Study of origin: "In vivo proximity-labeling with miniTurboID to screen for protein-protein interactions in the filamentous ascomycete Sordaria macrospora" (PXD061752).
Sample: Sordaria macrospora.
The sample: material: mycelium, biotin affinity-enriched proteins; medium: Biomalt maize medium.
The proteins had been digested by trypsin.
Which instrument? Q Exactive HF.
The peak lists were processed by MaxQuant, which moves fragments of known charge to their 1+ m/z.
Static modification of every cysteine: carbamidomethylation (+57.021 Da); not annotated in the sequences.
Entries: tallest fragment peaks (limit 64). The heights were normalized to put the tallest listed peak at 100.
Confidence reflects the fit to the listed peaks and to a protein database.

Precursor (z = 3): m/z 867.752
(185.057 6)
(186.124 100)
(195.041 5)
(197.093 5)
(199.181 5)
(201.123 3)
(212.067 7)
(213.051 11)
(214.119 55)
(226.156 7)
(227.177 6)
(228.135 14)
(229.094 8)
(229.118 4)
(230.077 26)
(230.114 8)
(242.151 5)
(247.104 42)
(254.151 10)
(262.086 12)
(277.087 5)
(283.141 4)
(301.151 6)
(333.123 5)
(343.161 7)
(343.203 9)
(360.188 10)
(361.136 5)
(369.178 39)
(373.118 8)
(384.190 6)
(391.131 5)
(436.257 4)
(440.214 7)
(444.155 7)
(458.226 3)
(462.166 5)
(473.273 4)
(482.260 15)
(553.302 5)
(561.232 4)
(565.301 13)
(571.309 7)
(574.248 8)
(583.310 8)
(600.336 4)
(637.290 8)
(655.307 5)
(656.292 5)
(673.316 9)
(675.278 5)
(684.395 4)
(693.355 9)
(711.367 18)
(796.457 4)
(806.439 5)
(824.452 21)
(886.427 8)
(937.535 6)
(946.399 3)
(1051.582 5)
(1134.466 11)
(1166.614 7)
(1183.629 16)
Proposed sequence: NVSTGDVNVEM(+15.99)NAAPGVDLTQLLNN (confidence 90%)
PTMs: oxidation on M11
Molecular formula: C107H177N31O42S
Calculated monoisotopic mass: 2600.2388 Da
Explained intensity: 72%
Bond coverage: 9 of 24
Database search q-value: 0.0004
Protein: Keratin, type I cytoskeletal 10 (KRT10, P13645)
Location: 296-320
Observed mass: 2600.234 Da
Termini: one end was not made by the enzyme
Order taken from the database: N1-V2, T4-D6, N8-V9, E10-A14, P15-Q21
What each peak is: a2 at 186.124 | b2-17 at 197.093 | internal LL-28 at 199.181 | internal VE-28 at 201.123 | b2 at 214.119 | internal LL at 227.177 | internal LN at 228.135 | y2-18 at 229.094 | internal VE at 229.118 | y2-17 at 230.077 | internal TQ at 230.114 | internal QL at 242.151 | y2 at 247.104 | internal PGV at 254.151 | internal M(+15.99)N at 262.086 | internal EM(+15.99) at 277.087 | b3-18 at 283.141 | b3 at 301.151 | internal M(+15.99)NA at 333.123 | y3-17 at 343.161 | y3 at 360.188 | internal STGD at 361.136 | internal PGVD at 369.178 | internal EM(+15.99)N-18 at 373.118 | b4-18 at 384.190 | internal EM(+15.99)N at 391.131 | internal DLTQ at 458.226 | internal EM(+15.99)NA at 462.166 | y4 at 473.273 | internal PGVDL at 482.260 | b6 at 574.248 | internal PGVDLT at 583.310 | b7-18 at 655.307 | b7-17 at 656.292 | b7 at 673.316 | b9 at 886.427 | y11-17 at 1166.614 | y11 at 1183.629